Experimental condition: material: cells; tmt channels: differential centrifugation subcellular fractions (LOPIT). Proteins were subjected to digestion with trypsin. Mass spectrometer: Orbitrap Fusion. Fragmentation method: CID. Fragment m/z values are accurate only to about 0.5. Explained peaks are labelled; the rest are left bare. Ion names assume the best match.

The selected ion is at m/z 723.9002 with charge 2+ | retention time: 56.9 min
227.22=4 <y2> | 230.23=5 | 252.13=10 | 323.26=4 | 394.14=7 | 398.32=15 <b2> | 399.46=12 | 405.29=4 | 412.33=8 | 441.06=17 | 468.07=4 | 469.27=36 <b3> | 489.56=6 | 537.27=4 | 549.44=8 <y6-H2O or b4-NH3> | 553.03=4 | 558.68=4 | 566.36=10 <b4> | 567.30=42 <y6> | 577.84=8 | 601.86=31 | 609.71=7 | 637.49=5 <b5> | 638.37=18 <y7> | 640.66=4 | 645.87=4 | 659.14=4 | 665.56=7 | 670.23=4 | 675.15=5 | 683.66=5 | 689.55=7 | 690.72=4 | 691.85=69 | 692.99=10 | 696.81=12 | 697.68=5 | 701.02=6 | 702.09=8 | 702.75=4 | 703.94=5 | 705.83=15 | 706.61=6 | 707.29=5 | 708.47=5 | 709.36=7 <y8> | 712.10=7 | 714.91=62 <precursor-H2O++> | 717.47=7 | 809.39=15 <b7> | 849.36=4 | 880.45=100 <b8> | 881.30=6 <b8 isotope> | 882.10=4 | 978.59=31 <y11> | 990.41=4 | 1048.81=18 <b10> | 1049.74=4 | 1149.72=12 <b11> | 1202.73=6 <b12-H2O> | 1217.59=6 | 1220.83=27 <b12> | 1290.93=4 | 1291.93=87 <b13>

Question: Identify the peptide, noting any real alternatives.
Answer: (+229.16)-PAAPATAAPATAAH (almost certain, 99%)

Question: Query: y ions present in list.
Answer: y2, y6, y7, y8 and y11.